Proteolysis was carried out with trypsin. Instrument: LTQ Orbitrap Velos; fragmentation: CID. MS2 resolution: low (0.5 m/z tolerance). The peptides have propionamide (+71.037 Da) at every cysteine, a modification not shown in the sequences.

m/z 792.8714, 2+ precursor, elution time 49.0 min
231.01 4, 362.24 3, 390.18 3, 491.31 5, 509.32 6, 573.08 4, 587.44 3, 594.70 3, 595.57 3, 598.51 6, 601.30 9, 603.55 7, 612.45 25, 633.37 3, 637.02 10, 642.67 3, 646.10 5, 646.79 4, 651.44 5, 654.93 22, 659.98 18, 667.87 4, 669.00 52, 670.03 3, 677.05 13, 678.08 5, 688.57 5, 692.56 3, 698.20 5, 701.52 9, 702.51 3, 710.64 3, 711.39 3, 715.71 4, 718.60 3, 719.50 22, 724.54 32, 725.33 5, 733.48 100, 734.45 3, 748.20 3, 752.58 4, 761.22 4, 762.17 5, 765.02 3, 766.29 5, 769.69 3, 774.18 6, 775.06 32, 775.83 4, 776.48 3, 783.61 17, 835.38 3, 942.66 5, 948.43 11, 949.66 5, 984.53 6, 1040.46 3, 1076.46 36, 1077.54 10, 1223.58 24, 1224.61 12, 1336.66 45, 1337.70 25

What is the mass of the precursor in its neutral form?
In daltons, 1583.728, from (m/z − 1.00728) × 2.

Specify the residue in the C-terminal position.
T (threonine).

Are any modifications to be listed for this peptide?
Yes. On the peptide: oxidation on M8.

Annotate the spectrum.
362.24: y_3 +IET
509.32: y_4 +F
984.53: y_8
601.30: b_6
835.38: b_8 +SM[Oxidation]
948.43: b_9 +L
1076.46: b_10 +Q
1223.58: b_11 +F
612.45: b_11^2
1336.66: b_12 +I
669.00: b_12^2
733.48: b_13^2 +E
491.31: y_4-H2O
659.98: b_12-H2O^2
724.54: b_13-H2O^2
783.61: prec-H2O^2
1077.54: b_10 M+1
1224.61: b_11 M+1
1337.70: b_12 M+1

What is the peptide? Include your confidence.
{"AHTAGYSM[Oxidation]LQFIET": "high"}

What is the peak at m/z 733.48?
m/z 733.48, ion b_13^2, the first 13 residues (AHTAGYSMLQFIE), charge 2+.

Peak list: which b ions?
b6, b8, b9, b10, b11, b12 and b13.

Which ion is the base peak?
The signal at m/z 733.48 corresponds to b_13^2, namely the first 13 residues (AHTAGYSMLQFIE), charge 2+.